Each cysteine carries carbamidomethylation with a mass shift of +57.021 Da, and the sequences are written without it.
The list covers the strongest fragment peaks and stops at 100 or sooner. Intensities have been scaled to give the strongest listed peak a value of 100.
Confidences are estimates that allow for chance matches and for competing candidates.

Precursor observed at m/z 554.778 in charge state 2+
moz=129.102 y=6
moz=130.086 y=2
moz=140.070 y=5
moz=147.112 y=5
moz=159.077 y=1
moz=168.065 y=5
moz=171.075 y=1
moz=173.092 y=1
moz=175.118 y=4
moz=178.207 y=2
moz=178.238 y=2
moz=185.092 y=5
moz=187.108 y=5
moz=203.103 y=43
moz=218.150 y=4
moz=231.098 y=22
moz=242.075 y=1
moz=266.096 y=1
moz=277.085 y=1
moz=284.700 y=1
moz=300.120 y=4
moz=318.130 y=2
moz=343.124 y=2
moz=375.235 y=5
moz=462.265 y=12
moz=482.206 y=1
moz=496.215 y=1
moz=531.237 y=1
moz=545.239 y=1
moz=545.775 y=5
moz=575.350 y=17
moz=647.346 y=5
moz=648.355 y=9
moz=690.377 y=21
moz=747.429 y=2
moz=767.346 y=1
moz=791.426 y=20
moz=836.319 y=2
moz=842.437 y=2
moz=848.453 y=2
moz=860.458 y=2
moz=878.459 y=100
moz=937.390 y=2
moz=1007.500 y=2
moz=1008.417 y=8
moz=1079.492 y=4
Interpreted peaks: 175.118: y1 +R, 375.235: y3 +SL, 462.265: y4 +S, 575.350: y5 +L, 690.377: y6 +D, 791.426: y7 +T, 878.459: y8 +S, 1007.500: y9 +E, 231.098: b2 +TE, 318.130: b3 +S, 300.120: b3-H2O, 203.103: a2, 545.775: precursor-H2O++
Rank 1: TESTDLSSLR
Estimated probability: 0.99
PTMs: none
Molecular formula: C44H77N13O20
Calculated monoisotopic mass: 1107.5408 Da
Share of listed intensity explained: 73%
From protein: Lateral signaling target protein 2 homolog (LOC113495101, A0A7E5VMJ2)
Position in protein: 393-402
Taxon: Trichoplusia ni
Residues whose order the peaks leave open: S8-L9

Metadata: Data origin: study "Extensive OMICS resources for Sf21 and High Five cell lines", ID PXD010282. The study's record names Spodoptera frugiperda and Trichoplusia ni. Experimental condition: strain: High Five; material: cells; extract: tryptic peptides, high pH reversed-phase prefractionated; method: MaxQuant Andromeda peak list, HCD FTMS. The protease used was trypsin. Charge deconvolution was applied to those fragments whose charge was readable.